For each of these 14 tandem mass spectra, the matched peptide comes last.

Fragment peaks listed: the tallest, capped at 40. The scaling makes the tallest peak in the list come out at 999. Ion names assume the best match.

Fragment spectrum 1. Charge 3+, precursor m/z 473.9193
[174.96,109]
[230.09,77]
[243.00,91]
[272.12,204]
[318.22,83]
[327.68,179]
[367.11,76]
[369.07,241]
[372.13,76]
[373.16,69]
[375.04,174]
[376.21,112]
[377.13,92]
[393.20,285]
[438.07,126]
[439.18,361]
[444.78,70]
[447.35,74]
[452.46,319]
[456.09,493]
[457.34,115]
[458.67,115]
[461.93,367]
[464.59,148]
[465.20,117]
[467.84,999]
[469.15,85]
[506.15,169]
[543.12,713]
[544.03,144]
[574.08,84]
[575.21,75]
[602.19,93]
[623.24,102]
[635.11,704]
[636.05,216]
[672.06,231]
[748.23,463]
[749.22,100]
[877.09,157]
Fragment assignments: 174.96 y1 +R, 369.07 y3 +GH, 456.09 y4 +S, 543.12 y5 +S, 272.12 y5++, 672.06 y6 +E, 506.15 b2 +[TMT6plex]-YL, 635.11 b3 +E, 318.22 b3++, 748.23 b4 +L, 439.18 b5++ +E, 623.24 b9++, 438.07 y4-H2O, 327.68 y6-H2O++, 393.20 y7++ or b1, 467.84 parent-H2O+++, 544.03 y5 isotope, 636.05 b3 isotope, 749.22 b4 isotope
Ranked matches:
1. [TMT6plex]-YLELESSGHR | 99%
Modifications: a TMT 6/10/11-plex tag on the N-terminus | Chemical formula: C59[13C]4H99N16[15N]O20 | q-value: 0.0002 | Protein's organism: Mus musculus | Measured neutral mass: 1418.736 Da

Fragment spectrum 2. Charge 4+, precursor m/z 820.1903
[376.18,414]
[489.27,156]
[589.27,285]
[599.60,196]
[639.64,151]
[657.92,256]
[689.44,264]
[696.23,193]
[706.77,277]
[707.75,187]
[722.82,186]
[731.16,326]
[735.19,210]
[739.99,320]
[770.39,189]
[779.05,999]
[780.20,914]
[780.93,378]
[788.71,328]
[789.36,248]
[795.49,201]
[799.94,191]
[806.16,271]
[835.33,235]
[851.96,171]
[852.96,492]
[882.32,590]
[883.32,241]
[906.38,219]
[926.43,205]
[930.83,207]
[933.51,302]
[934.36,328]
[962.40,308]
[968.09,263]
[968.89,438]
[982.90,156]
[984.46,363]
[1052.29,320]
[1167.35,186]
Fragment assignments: 376.18 y1 +K[TMT6plex], 489.27 y2 +L, 788.71 y11++, 852.96 y12++ +Q, 851.96 b13++, 933.51 b14++ +Y, 984.46 b15++ +T, 779.05 b12-H2O++, 599.60 y8++ or y3-H2O
Ranked matches:
1. [TMT6plex]-TQAEIEQEMATLQYTNPQLLEQLK[TMT6plex] | 90%
Modifications: a TMT 6/10/11-plex tag on the N-terminus and a TMT 6/10/11-plex tag on K24 | Chemical formula: C138[13C]8H239N33[15N]2O47S | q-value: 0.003 | Protein's organism: Mus musculus | Measured neutral mass: 3276.732 Da

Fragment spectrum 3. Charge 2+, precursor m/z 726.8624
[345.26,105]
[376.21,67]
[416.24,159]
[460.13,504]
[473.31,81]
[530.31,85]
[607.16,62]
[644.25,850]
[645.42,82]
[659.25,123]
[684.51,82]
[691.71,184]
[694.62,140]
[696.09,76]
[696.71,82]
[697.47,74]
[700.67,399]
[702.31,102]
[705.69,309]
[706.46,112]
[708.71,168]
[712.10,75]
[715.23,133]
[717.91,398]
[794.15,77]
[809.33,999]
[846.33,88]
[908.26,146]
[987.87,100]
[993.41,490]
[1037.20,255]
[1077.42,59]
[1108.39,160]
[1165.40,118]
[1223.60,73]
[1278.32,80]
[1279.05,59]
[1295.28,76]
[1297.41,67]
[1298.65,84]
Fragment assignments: 416.24 y3 +QLR, 644.25 y5 +VE, 846.33 y7 +SD, 993.41 y8 +F, 1108.39 y9 +D, 345.26 b1 +[TMT6plex]-D, 460.13 b2 +D, 607.16 b3 +F, 809.33 b5 +SD, 908.26 b6 +V, 1037.20 b7 +E, 1165.40 b8 +Q, 1278.32 b9 +L, 717.91 parent-H2O++, 645.42 y5 isotope
Ranked matches:
1. [TMT6plex]-DDFSDVEQLR | 99%
Modifications: a TMT 6/10/11-plex tag on the N-terminus | Chemical formula: C59[13C]4H98N15[15N]O23 | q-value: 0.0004 | Protein's organism: Mus musculus | Measured neutral mass: 1451.710 Da

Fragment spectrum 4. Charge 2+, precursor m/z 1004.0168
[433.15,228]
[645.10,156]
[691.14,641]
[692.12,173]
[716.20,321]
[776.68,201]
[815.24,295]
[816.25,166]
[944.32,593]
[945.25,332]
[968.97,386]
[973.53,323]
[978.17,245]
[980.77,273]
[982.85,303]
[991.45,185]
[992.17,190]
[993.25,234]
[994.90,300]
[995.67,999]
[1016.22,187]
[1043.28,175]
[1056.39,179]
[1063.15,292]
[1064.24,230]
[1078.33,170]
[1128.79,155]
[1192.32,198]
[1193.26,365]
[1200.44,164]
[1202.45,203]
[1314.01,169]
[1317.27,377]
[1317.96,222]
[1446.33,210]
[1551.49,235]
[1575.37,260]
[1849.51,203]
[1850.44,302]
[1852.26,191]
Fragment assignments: 433.15 y2 +GK[TMT6plex], 691.14 y4 +EE, 992.17 y6 +WD, 1192.32 y8 +EA, 645.10 b4, 716.20 b5 +A, 815.24 b6 +V, 944.32 b7 +E, 994.90 parent-H2O++, 995.67 parent-NH3++, 692.12 y4 isotope, 816.25 b6 isotope, 945.25 b7 isotope
Ranked matches:
1. [TMT6plex]-NLGMAVEAWDEEGK[TMT6plex] | 99%
Modifications: a TMT 6/10/11-plex tag on the N-terminus and a TMT 6/10/11-plex tag on K14 | Chemical formula: C82[13C]8H141N19[15N]2O28S | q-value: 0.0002 | Protein's organism: Mus musculus | Measured neutral mass: 2006.019 Da

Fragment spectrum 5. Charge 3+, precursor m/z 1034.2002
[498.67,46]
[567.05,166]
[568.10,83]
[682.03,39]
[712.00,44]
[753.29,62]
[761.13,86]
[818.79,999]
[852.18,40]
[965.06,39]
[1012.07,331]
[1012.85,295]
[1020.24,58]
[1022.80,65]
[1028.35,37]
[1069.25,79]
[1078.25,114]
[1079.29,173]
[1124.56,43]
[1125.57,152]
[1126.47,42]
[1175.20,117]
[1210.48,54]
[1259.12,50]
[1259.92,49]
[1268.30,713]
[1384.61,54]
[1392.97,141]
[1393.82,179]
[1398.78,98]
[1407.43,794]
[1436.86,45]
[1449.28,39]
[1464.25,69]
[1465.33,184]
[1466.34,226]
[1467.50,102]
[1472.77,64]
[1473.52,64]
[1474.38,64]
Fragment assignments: 567.05 y4, 682.03 y5 +D, 753.29 y6 +A, 852.18 y7 +V, 1078.25 y9 +II, 1465.33 y13, 1392.97 y26++, 498.67 b7++, 761.13 b13++, 818.79 b14++ +D, 1012.07 b18++, 1125.57 b20++ +II, 568.10 y4 isotope
Ranked matches:
1. [TMT6plex]-SPGQLQRPTGVAVDTNGDIIVADYDNR | 90%
Modifications: a TMT 6/10/11-plex tag on the N-terminus | Chemical formula: C129[13C]4H215N38[15N]O46 | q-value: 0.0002 | Protein's organism: Mus musculus | Measured neutral mass: 3099.579 Da

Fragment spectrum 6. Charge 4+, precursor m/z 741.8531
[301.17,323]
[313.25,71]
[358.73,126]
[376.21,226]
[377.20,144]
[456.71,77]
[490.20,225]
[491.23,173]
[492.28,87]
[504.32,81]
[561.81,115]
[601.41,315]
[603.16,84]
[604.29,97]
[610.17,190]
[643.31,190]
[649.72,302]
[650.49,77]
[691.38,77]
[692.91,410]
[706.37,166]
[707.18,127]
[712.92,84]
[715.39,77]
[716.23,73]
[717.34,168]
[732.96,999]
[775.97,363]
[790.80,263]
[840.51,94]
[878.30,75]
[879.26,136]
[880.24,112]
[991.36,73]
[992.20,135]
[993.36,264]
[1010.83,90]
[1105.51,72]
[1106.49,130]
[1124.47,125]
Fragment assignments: 376.21 y1 +K[TMT6plex], 504.32 y2 +Q, 601.41 y3 +P, 301.17 y3++, 358.73 y4++ +D, 649.72 y10++, 790.80 y12++ +TT[Phospho], 840.51 y13++ +V, 561.81 b7++, 643.31 b8++ +Y, 692.91 b9++ +V, 1010.83 b15++, 691.38 y11-H3PO4++, 1105.51 b7-NH3, 717.34 parent-H3PO4++++
Ranked matches:
1. [TMT6plex]-TQDQQEYYVTT[Phospho]PGAEVEDPQK[TMT6plex] | 85%
Modifications: a TMT 6/10/11-plex tag on the N-terminus, phosphorylation on T11 and a TMT 6/10/11-plex tag on K21 | Chemical formula: C120[13C]8H197N28[15N]2O48P | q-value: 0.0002 | Protein's organism: Mus musculus | Measured neutral mass: 2963.383 Da

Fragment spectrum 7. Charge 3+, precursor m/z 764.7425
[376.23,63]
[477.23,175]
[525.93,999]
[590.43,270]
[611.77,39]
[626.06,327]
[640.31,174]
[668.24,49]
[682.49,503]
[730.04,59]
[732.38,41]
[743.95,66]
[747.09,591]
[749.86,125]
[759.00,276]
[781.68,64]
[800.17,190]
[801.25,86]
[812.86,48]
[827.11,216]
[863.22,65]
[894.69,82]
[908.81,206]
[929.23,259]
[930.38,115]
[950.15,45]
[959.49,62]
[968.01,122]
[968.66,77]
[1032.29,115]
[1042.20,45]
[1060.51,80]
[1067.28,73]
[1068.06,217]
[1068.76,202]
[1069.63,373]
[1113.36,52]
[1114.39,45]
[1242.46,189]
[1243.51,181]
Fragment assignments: 376.23 y1 +K[TMT6plex], 477.23 y2 +T, 640.31 y3 +Y, 800.17 y4 +C[Carbamidomethyl], 929.23 y5 +E, 1113.36 y7 +AI, 1242.46 y8 +E, 968.01 y12++, 525.93 b5++, 590.43 b6++ +E, 626.06 b7++ +A, 682.49 b8++ +I, 747.09 b9++ +E, 827.11 b10++ +C[Carbamidomethyl], 908.81 b11++ +Y, 759.00 parent-H2O+++, 801.25 y4 isotope, 930.38 y5 isotope, 1114.39 y7 isotope, 1243.51 y8 isotope
Ranked matches:
1. [TMT6plex]-QGK[TMT6plex]YDEAIEC[Carbamidomethyl]YTK[TMT6plex] | 99%
Modifications: a TMT 6/10/11-plex tag on the N-terminus, a TMT 6/10/11-plex tag on K3, carbamidomethylation on C10 and a TMT 6/10/11-plex tag on K13 | Chemical formula: C93[13C]12H165N20[15N]3O31S | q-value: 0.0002 | Protein's organism: Mus musculus | Measured neutral mass: 2291.206 Da

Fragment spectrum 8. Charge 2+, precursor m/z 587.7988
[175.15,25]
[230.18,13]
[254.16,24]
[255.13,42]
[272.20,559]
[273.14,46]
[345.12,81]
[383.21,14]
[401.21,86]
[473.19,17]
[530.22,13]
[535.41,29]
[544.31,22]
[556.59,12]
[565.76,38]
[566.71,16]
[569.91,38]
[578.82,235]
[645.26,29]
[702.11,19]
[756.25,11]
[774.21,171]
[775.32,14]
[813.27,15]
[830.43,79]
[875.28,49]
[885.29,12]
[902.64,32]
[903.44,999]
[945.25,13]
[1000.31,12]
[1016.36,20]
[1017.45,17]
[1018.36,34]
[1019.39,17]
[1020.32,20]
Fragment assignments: 175.15 y1 +R, 272.20 y2 +P, 401.21 y3 +E, 830.43 y7, 345.12 b1 +[TMT6plex]-D, 544.31 b3 +QA, 645.26 b4 +T, 774.21 b5 +E, 903.44 b6 +E, 254.16 y2-H2O, 255.13 y2-NH3, 578.82 parent-H2O++, 775.32 b5 isotope
Ranked matches:
1. [TMT6plex]-DQATEEPR | 99%
Modifications: a TMT 6/10/11-plex tag on the N-terminus | Chemical formula: C45[13C]4H80N13[15N]O19 | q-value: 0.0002 | Protein's organism: Mus musculus | Measured neutral mass: 1173.583 Da

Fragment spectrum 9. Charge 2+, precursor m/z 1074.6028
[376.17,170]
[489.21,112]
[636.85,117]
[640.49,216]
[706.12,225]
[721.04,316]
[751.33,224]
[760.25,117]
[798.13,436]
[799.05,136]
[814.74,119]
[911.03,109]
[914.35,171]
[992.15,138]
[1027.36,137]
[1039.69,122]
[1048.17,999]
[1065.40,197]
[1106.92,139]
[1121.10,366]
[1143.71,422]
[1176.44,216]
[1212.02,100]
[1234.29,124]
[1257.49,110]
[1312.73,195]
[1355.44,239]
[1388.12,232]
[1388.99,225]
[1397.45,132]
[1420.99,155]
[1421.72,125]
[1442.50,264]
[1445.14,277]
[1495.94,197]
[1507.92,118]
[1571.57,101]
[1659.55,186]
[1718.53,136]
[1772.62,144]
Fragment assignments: 376.17 y1 +K[TMT6plex], 489.21 y2 +L, 751.33 y4 +YV, 914.35 y5 +Y, 1027.36 y6 +L, 1257.49 y8 +TE, 1442.50 y11 +GGA, 1571.57 y12 +E, 1718.53 y13 +F, 706.12 b4, 992.15 b8, 1121.10 b9 +E, 1234.29 b10 +L, 1397.45 b11 +Y, 1659.55 b13 +YV, 1772.62 b14 +L, 1065.40 parent-H2O++
Ranked matches:
1. [TMT6plex]-SIFEGGATELYYVLK[TMT6plex] | 99%
Modifications: a TMT 6/10/11-plex tag on the N-terminus and a TMT 6/10/11-plex tag on K15 | Chemical formula: C96[13C]8H160N18[15N]2O28 | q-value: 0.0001 | Protein's organism: Mus musculus | Measured neutral mass: 2147.191 Da

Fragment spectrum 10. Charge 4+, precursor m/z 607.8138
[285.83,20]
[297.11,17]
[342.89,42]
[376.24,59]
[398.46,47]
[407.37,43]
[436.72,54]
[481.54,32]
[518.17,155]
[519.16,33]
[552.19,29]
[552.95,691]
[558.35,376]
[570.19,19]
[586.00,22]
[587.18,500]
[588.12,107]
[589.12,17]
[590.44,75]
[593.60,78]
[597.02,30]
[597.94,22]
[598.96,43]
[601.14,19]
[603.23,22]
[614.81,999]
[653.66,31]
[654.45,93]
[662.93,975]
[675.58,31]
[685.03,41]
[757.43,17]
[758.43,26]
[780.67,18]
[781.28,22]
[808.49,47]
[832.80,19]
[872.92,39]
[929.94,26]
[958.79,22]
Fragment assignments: 376.24 y1 +K[TMT6plex], 662.93 y10++, 587.18 b3 +[TMT6plex]-LED, 552.95 b7++, 808.49 b12++, 872.92 b13++ +E, 588.12 b3 isotope
Ranked matches:
1. [TMT6plex]-LEDFRVDPPMGEEGNHK[TMT6plex] | 98%
Modifications: a TMT 6/10/11-plex tag on the N-terminus and a TMT 6/10/11-plex tag on K17 | Chemical formula: C100[13C]8H168N26[15N]2O33S | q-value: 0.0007 | Protein's organism: Mus musculus | Measured neutral mass: 2427.226 Da

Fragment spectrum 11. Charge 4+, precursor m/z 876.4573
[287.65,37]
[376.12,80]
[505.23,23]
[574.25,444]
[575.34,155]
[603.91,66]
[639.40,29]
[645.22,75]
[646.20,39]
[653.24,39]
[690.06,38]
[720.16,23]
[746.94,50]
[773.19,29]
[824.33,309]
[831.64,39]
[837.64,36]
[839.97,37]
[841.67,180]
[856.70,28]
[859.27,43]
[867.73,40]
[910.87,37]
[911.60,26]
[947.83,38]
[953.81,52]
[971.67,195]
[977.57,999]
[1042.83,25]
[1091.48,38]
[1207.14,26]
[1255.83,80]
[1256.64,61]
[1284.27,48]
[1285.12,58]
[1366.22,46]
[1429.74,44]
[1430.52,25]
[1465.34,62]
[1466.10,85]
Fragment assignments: 376.12 y1 +K[TMT6plex], 574.25 y3 +PT, 287.65 y3++, 645.22 y4 +A, 773.19 y5 +Q, 977.57 y16++, 603.91 b9++, 639.40 b10++ +A, 690.06 b11++ +T, 746.94 b12++ +N, 839.97 b14++ +GE, 1091.48 b19++, 1255.83 b22++ +NDV, 1284.27 b23++ +G, 1429.74 b25++ +YQ, 1465.34 b26++ +A, 575.34 y3 isotope, 646.20 y4 isotope
Ranked matches:
1. [TMT6plex]-HGIILNSEIATNGETSDTVNDVGYQAPTK[TMT6plex] | 90%
Modifications: a TMT 6/10/11-plex tag on the N-terminus and a TMT 6/10/11-plex tag on K29 | Chemical formula: C145[13C]8H246N38[15N]2O53 | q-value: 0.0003 | Protein's organism: Mus musculus | Measured neutral mass: 3501.800 Da

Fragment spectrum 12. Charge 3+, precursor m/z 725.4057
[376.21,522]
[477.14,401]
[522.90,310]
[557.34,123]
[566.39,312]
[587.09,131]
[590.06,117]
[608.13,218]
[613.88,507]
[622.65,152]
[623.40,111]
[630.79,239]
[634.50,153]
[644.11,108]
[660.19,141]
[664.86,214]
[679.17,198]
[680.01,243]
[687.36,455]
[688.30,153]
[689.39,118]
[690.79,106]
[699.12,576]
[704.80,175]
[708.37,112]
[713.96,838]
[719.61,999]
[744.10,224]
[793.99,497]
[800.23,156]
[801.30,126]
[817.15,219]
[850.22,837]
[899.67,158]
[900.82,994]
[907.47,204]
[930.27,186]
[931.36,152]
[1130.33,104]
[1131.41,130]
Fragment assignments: 587.09 y5, 817.15 y7 +ET, 930.27 y8 +L, 1130.33 y10 +SL, 634.50 y11++ +H, 690.79 y12++ +L, 907.47 b6, 522.90 b7++ +H, 1131.41 b8 +S, 566.39 b8++, 622.65 b9++ +L, 679.17 b10++ +L, 744.10 b11++ +E, 800.23 y7-NH3, 613.88 b9-H2O++, 793.99 b12++ or b5, 719.61 parent-H2O+++
Ranked matches:
1. [TMT6plex]-VQSSYLHSLLETGELLR | 99%
Modifications: a TMT 6/10/11-plex tag on the N-terminus | Chemical formula: C94[13C]4H161N24[15N]O30 | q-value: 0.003 | Protein's organism: Mus musculus | Measured neutral mass: 2173.195 Da

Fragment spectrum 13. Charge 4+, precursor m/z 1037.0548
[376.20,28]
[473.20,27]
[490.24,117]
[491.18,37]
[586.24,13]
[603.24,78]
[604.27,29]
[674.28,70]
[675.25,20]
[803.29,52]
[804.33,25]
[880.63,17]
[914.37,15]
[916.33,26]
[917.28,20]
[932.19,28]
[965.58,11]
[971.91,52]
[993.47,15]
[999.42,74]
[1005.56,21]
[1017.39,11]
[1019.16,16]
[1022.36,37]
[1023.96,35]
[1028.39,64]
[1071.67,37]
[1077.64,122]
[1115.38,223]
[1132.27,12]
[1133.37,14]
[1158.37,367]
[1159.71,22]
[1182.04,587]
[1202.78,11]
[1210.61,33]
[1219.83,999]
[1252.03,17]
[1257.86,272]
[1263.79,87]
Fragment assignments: 376.20 y1 +K[TMT6plex], 490.24 y2 +N, 603.24 y3 +I, 674.28 y4 +A, 803.29 y5 +E, 916.33 y6 +L, 1263.79 b20++, 1077.64 b27+++, 1158.37 b29+++ +LE, 1182.04 b30+++ +A, 473.20 y2-NH3, 1115.38 y8-NH3 or b28+++, 491.18 y2 isotope, 604.27 y3 isotope, 675.25 y4 isotope, 804.33 y5 isotope
Ranked matches:
1. [TMT6plex]-RLDQVEQELNELRETEGGTVLTATTSELEAINK[TMT6plex] | 90%
Modifications: a TMT 6/10/11-plex tag on the N-terminus and a TMT 6/10/11-plex tag on K33 | Chemical formula: C170[13C]8H300N46[15N]2O64 | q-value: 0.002 | Protein's organism: Mus musculus | Measured neutral mass: 4144.190 Da

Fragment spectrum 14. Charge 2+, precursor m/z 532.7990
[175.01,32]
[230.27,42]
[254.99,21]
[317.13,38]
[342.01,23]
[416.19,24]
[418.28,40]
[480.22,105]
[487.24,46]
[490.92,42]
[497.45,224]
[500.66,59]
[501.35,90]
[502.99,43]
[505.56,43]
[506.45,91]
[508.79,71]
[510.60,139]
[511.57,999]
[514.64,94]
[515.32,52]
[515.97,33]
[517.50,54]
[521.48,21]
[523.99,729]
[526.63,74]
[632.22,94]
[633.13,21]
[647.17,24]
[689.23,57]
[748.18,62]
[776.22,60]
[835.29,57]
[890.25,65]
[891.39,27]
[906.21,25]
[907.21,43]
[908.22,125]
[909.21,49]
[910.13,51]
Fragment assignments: 175.01 y1 +R, 647.17 y6, 748.18 y7 +T, 317.13 b1 +[TMT6plex]-S, 632.22 b4 +TLT, 689.23 b5 +G, 776.22 b6 +S, 890.25 b7 +N, 523.99 parent-H2O++, 633.13 b4 isotope, 891.39 b7 isotope
Ranked matches:
1. [TMT6plex]-STLTGSNR | 98%
Modifications: a TMT 6/10/11-plex tag on the N-terminus | Chemical formula: C40[13C]4H78N13[15N]O16 | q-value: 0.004 | Protein's organism: Mus musculus | Measured neutral mass: 1063.583 Da

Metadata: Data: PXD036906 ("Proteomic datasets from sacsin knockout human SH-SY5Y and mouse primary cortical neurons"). Sample from Mus musculus. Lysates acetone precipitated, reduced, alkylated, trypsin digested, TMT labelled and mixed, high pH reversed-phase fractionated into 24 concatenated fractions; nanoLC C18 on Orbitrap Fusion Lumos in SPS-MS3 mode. Peptides were generated by digestion with trypsin. Fragmentation was carried out by CID. Low-resolution MS/MS; allow 0.5 m/z on fragment masses.